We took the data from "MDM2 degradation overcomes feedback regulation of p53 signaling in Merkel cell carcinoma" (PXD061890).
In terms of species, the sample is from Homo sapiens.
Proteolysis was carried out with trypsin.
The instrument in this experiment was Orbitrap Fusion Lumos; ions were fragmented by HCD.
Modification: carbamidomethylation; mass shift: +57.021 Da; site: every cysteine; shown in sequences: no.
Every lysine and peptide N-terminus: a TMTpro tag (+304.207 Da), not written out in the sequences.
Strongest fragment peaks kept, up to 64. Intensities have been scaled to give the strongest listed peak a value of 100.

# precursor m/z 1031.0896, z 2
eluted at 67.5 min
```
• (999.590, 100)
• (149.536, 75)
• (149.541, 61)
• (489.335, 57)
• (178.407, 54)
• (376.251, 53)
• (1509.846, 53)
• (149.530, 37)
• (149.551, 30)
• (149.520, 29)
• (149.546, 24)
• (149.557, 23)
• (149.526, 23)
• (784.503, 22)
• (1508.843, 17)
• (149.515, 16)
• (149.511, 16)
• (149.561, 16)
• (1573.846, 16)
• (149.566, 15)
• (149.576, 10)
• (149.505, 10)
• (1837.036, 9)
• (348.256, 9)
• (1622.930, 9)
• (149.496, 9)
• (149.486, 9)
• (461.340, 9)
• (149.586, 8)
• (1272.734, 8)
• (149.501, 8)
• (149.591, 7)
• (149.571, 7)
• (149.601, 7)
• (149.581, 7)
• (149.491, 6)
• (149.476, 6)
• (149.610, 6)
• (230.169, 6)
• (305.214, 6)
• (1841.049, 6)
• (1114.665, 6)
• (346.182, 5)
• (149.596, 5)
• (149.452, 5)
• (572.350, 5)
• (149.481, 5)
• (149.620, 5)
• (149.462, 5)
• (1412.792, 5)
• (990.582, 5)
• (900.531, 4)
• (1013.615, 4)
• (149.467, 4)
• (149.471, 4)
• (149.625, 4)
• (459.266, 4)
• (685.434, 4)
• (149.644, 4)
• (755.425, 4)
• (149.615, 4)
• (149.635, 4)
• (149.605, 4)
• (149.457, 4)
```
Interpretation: ALPGM[+15.9949]GTTIDVILINGR (prob. 90%)
Mods: oxidation on M5; Precursor error: +1.1 ppm; Taxon: Homo sapiens; Neutral mass: 2060.165 Da
Fragment matches: 305.21 = cleaved tag, 346.18 = y3, 348.26 = a1, 376.25 = b1, 459.27 = y4, 461.34 = a2, 489.34 = b2, 572.35 = y5, 685.43 = y6, 784.50 = y7, 1508.84 = y15-CH4SO